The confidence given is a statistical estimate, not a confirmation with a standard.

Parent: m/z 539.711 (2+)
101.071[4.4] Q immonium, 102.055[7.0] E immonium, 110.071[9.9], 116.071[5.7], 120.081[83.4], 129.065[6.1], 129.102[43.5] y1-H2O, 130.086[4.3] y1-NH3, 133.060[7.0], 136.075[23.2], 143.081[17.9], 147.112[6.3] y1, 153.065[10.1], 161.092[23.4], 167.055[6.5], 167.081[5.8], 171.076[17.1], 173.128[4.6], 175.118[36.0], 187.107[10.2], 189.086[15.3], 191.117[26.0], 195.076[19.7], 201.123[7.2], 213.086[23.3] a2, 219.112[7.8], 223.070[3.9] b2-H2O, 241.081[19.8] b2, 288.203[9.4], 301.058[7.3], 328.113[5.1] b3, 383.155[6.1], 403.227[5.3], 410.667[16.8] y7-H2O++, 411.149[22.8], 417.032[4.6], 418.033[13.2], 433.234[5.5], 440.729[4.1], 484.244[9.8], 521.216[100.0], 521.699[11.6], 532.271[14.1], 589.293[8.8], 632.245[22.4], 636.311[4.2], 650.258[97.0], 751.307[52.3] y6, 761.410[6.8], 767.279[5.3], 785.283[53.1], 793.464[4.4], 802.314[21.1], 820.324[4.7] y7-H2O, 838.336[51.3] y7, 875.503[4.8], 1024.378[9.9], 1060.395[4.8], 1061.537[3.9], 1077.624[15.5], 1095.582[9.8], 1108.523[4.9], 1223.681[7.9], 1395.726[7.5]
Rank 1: [Gln->pyro-Glu]-QESENSC[Carbamidomethyl]NK
Match probability: 90%
Not ruled out: nothing close
Chemical formula: C40H63N13O20S | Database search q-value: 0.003 | Protein match: Protein PRRC2C (PRRC2C, Q9Y520) | Species: Homo sapiens | Measured neutral mass: 1077.407 Da | Residues whose order the peaks leave open: Q1-E2, E4-N8

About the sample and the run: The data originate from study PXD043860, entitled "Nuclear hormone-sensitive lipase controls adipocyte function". Species sampled: Homo sapiens. Digestion enzyme: trypsin. The instrument used was Q Exactive. Fragment m/z values are singly charged equivalents where a charge could be assigned, and as recorded otherwise.